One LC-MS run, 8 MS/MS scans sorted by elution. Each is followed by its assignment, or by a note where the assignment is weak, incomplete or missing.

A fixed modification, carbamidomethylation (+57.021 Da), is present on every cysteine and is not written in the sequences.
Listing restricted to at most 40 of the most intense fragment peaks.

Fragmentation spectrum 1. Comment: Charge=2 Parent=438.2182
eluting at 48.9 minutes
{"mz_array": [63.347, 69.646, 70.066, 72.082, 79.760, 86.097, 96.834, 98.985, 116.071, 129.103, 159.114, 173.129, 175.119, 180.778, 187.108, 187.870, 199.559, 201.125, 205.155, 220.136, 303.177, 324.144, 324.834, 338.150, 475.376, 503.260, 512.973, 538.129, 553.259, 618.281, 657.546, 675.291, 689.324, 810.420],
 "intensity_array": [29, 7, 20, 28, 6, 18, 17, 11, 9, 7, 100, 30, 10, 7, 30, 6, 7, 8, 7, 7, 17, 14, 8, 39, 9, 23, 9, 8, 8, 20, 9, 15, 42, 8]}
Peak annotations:
175.119  y1
303.177  y2
503.260  y4
618.281  y5
689.324  y6
187.108  b2
159.114  a2
72.082  immonium V
Peptide call: SVADAEQR
ID confidence: confident
Modified residues: none
Monoisotopic mass: 874.4145 Da
Explained intensity: 45%
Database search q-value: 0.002
Termini: one end was not made by the enzyme
Order not fixed by the main ion series: S1-V2, A5-E6

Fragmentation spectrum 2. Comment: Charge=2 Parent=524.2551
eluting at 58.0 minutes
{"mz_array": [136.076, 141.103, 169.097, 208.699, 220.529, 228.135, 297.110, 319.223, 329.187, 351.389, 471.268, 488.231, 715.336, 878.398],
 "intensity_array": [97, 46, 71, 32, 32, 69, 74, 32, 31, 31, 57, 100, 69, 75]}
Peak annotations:
471.268  y4
715.336  y6
878.398  y7
488.231  y8++
169.097  b2
141.103  a2
136.076  immonium Y
Peptide call: APYEDAPQR selected as M+1
ID confidence: confident
Modified residues: none
Monoisotopic mass: 1045.4829 Da
Explained intensity: 63%
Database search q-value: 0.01
Protein: Protein-L-isoaspartate O-methyltransferase (pcm-1, Q27873)
Organism: Caenorhabditis elegans
Order not fixed by the main ion series: E4-D5, A6-R9

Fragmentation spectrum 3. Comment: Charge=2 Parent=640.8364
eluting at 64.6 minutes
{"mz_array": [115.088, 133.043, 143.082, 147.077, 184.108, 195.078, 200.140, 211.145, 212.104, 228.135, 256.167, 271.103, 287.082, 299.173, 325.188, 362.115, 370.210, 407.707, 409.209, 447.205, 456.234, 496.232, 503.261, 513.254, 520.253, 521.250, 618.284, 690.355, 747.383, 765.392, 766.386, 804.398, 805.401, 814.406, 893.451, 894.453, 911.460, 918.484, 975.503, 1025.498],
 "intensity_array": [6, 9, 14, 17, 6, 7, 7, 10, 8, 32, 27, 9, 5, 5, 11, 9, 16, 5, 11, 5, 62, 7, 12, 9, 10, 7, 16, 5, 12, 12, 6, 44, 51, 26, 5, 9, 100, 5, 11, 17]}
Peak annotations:
147.077  y1
503.261  y5
618.284  y6
814.406  y8
407.707  y8++
911.460  y9
456.234  y9++
1025.498  y10
513.254  y10++
143.082  b2
256.167  b3
370.210  b4
115.088  a2
184.108  int. NP-CO
200.140  int. IN-CO
212.104  int. NP
228.135  int. IN
299.173  int. AIN
325.188  int. INP
409.209  int. PPVN(deam)
Peptide call: AAINPPVN(deam)GNGKQ
ID confidence: fairly confident
Modified residues: deamidation on N8
Monoisotopic mass: 1279.6521 Da
Explained intensity: 63%
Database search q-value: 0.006
Protein: Glutathione S-transferase P (gst-1, P10299)
Organism: Caenorhabditis elegans
Order not fixed by the main ion series: P6-V7, G9-K12

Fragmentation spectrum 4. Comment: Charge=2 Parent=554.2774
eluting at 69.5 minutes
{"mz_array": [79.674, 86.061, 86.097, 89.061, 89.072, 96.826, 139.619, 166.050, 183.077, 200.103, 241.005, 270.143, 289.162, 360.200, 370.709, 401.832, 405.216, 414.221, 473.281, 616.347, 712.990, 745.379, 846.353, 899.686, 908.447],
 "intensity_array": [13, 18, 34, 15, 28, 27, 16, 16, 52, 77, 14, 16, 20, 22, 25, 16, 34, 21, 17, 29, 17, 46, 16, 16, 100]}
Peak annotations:
289.162  y2
360.200  y3
473.281  y4
616.347  y5
745.379  y6
908.447  y7
200.103  b2
183.077  b2-NH3
86.097  immonium L/I
Peptide call: AQYEE(me)IANR
ID confidence: fairly confident
Modified residues: methylation on E5
Monoisotopic mass: 1106.5356 Da
Explained intensity: 56%
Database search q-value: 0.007
Protein: Keratin, type II cytoskeletal 5 (KRT5, P13647)
Organism: Homo sapiens
Order not fixed by the main ion series: A1-Q2, N8-R9

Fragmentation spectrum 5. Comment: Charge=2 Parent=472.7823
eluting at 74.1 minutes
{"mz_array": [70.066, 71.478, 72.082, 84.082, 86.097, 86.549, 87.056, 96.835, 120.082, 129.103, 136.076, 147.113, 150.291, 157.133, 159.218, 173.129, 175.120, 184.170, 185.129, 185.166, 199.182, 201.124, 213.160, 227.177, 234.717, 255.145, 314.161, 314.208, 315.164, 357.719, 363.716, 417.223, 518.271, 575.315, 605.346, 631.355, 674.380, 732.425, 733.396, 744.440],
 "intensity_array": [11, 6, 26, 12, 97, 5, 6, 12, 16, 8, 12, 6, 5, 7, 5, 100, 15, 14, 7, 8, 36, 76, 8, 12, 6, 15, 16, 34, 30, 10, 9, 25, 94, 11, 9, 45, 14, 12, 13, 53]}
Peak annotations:
175.120  y1
417.223  y4
518.271  y5
631.355  y6
744.440  y7
201.124  b2
314.208  b3
363.716  y7-H2O++
173.129  a2
199.182  int. IL-CO
227.177  int. IL
86.097  immonium L/I
87.056  immonium N
Peptide call: SILITGANR
ID confidence: tentative
Alternative assignments: SLLITGANR - tentative

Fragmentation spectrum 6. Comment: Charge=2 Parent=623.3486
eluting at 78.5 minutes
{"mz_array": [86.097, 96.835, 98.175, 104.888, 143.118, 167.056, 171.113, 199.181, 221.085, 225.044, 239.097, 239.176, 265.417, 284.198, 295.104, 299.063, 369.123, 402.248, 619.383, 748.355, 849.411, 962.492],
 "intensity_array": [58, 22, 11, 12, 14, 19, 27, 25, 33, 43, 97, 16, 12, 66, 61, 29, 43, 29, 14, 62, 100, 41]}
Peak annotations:
402.248  y4
748.355  y8
849.411  y9
962.492  y10
171.113  b2
284.198  b3
143.118  a2
86.097  immonium L/I
Peptide call: VAIITGSSN(deam)GIGR
ID confidence: fairly confident
Modified residues: deamidation on N9
Monoisotopic mass: 1244.6725 Da
Explained intensity: 47%
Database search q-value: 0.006
Order not fixed by the main ion series: V1-A2, G6-N9, G10-R13

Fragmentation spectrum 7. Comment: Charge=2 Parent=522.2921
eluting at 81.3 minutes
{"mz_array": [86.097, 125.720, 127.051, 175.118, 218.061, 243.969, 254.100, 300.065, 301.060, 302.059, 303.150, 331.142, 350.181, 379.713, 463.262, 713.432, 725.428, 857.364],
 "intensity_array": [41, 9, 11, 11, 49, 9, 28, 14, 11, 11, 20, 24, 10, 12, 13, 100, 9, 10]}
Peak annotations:
175.118  y1
713.432  y6
218.061  b2
331.142  b3
303.150  a3
86.097  immonium L/I
Peptide call: CGIPSQIIR
ID confidence: tentative

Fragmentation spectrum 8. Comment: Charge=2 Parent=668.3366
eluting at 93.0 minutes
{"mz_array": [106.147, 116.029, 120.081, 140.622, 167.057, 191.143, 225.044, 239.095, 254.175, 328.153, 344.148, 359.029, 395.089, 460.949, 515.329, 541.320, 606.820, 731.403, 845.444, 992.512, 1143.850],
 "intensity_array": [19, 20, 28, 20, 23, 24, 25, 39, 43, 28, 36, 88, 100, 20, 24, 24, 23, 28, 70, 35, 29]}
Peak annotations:
515.329  y5
731.403  y7
845.444  y8
992.512  y9
344.148  b3
120.081  immonium F
Peptide call: DDLFNTN(deam)AGIVR
ID confidence: fairly confident
Modified residues: deamidation on N7
Monoisotopic mass: 1334.6466 Da
Explained intensity: 30%
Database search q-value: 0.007
Protein: Malate dehydrogenase, mitochondrial (mdh-2, O02640)
Organism: Caenorhabditis elegans
Order not fixed by the main ion series: D1-L3, T6-N7, A8-R12

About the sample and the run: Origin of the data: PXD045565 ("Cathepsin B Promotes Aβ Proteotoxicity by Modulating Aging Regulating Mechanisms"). Organism: Caenorhabditis elegans. Proteins were subjected to digestion with trypsin. Instrument: Q Exactive (fragmentation by HCD).